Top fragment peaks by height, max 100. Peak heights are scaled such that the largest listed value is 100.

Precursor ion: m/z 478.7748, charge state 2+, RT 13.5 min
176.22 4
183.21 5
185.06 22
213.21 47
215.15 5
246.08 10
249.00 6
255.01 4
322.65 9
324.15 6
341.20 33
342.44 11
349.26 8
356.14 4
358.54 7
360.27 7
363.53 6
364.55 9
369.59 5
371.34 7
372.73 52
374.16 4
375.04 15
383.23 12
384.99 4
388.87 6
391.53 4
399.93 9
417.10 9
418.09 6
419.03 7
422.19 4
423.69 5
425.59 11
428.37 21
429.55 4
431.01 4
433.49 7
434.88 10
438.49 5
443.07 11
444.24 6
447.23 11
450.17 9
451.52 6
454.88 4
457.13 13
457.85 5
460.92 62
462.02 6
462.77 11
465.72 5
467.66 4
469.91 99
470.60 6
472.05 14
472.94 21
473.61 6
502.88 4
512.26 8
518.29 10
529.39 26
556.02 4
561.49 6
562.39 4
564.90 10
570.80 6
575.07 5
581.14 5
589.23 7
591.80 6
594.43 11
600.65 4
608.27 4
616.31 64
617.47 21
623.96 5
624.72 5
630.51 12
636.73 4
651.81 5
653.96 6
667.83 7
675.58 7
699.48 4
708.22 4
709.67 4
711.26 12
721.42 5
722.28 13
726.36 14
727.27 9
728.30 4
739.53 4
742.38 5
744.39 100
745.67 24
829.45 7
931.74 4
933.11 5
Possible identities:
- LVQSGPEVK, probability 99%
Chemical formula: C42H73N11O14
Monoisotopic mass: 955.5338 Da
Precursor mass error: +1.3 ppm
Intensity explained: 49%
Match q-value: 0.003
Protein: Immunoglobulin heavy variable 1-58 (IGHV1-58, A0A0C4DH39)
Location: 23-31
Protein's organism: Homo sapiens
Residues the ladder does not order: L1-V2, V8-K9
Peak identities: 744.39 is y(7), 469.91 is parent-H2O^2+, 616.31 is y(6), 372.73 is y(7)^2+, 213.21 is b(2), 341.20 is b(3), 529.39 is y(5), 185.06 is a(2), 617.47 is y(6) M+1, 428.37 is b(4), 375.04 is y(3), 472.05 is y(4), 726.36 is y(7)-H2O, 711.26 is b(7), 246.08 is y(2), 727.27 is y(7)-H2O M+1, 512.26 is y(5)-NH3, 324.15 is b(3)-NH3, 429.55 is b(4) M+1

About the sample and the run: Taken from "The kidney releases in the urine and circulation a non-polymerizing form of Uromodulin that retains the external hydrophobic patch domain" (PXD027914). Taxonomy: Homo sapiens. Sample conditions: method: Orbitrap Fusion Lumos, trypsin digest, CID. The peptides result from digestion with trypsin. The technique used to fragment the peptides was CID. The fragment scans are low resolution (about ±0.5 m/z).